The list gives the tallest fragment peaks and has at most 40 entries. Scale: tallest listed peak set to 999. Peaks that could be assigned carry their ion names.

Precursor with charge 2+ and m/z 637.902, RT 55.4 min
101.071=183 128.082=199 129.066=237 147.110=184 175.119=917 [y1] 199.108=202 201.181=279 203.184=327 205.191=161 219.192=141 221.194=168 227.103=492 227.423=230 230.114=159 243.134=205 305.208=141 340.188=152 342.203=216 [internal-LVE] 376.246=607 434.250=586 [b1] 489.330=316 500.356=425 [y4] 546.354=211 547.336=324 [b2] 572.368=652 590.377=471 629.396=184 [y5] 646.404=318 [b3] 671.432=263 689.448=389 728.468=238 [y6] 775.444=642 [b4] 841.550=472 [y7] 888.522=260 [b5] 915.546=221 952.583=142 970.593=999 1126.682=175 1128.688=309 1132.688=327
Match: [iTRAQ8plex]-ELVELLVR (confidence 99%)
Mods: an iTRAQ 8-plex tag on the N-terminus
Molecular formula: C51[13C]7H103N14[15N]O16
Matched intensity: 35%
Backbone bonds with an ion: 6 of 7

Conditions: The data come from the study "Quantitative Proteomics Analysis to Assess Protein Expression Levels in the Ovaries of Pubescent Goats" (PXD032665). The sample was prepared from Capra hircus. Sample details: strain: Anhui white goat; material: ovary; itraq mix: prepubertal and pubertal ovaries. Enzymatic digestion was performed using trypsin. Instrument: Q Exactive HF.